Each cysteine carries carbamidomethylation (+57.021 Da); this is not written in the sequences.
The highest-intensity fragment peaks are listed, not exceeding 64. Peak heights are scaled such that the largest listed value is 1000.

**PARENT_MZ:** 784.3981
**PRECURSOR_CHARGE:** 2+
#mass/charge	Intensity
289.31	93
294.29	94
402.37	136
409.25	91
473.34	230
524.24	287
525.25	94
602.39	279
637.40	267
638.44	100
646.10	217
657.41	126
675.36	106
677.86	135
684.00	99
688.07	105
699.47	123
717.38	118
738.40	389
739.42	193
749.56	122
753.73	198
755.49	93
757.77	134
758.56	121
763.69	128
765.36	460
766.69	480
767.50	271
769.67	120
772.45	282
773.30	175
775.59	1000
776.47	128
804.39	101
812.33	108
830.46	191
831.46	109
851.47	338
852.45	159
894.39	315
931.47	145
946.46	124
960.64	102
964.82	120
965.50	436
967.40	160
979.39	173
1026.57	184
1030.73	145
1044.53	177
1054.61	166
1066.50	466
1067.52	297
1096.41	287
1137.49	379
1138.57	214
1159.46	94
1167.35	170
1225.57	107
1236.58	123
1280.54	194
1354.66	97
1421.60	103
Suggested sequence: TTEVASQLTLDDFK [high, 99%]
Modifications: none; Chemical formula: C68H110N16O26; Precursor error: +2.5 ppm; Matched intensity: 46%; Bond coverage: 11 of 13; Precursor neutral mass: 1566.782 Da
Interpreted peaks: 294.29 is y2 | 409.25 is y3 | 524.24 is y4 | 525.25 is y4 isotope | 637.40 is y5 | 638.44 is y5 isotope | 717.38 is b7 | 738.40 is y6 | 739.42 is y6 isotope | 775.59 is p-H2O++ | 812.33 is b8-H2O | 830.46 is b8 | 831.46 is b8 isotope | 851.47 is y7 | 852.45 is y7 isotope | 931.47 is b9 | 979.39 is y8 | 1026.57 is b10-H2O | 1044.53 is b10 | 1066.50 is y9 | 1067.52 is y9 isotope | 1137.49 is y10 | 1138.57 is y10 isotope | 1159.46 is b11 | 1236.58 is y11 | 1421.60 is b13

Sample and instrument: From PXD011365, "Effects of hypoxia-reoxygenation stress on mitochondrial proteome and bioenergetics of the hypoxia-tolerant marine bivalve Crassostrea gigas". The sample was sourced from Magallana gigas. Conditions of this sample: material: gill mitochondria; extract: phosphoprotein-enriched mitochondrial proteins. Digested with trypsin. Low-resolution MS/MS; allow 0.5 m/z on fragment masses.